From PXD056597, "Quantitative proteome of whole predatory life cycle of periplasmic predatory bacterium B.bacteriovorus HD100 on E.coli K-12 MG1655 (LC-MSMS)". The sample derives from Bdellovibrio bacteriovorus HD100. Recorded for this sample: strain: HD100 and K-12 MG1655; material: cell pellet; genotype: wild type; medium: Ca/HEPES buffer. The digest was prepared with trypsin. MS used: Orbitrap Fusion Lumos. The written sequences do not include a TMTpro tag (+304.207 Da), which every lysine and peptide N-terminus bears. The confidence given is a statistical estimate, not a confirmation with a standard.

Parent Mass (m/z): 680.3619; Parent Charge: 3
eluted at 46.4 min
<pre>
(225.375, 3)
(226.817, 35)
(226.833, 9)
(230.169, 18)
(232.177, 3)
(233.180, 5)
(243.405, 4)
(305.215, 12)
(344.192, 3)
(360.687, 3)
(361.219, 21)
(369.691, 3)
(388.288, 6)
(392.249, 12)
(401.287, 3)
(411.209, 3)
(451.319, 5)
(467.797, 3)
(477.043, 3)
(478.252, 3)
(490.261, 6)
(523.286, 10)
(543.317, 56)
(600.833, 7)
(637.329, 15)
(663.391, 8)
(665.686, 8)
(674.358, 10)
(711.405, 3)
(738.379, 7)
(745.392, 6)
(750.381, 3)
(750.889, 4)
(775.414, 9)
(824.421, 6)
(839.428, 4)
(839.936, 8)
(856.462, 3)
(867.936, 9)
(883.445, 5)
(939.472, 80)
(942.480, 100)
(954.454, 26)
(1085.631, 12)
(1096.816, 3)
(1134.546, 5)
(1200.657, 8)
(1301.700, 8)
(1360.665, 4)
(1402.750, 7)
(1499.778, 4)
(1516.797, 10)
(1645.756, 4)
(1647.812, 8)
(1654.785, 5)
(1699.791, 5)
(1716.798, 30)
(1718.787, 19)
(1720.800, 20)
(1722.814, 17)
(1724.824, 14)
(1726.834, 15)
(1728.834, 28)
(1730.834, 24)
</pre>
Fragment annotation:
305.215  tag ion
344.192  y3-NH3
361.219  y3
392.249  b1
490.261  y4
523.286  b2
543.317  y6++
600.833  y7++
637.329  b3
674.358  prec-H2O+++
711.405  internal DYK
738.379  b4
750.381  y10-NH3++
750.889  y10-NH3++ isotope
775.414  b8++
824.421  y11++
839.428  b5
839.936  b9++
883.445  b10++
954.454  b6
1085.631  y6
1200.657  y7
1301.700  y8
1402.750  y9
1499.778  y10-NH3
1516.797  y10
1647.812  y11
Interpretation: SMNTTDYKESVR, 0.99
Molecular formula: C74[13C]14H145N19[15N]4O29S; Precursor mass error: -0.6 ppm; Protein: NolG efflux transporter (nolG, Q6MM46); Order not fixed by the main ion series: Y7-K8, V11-R12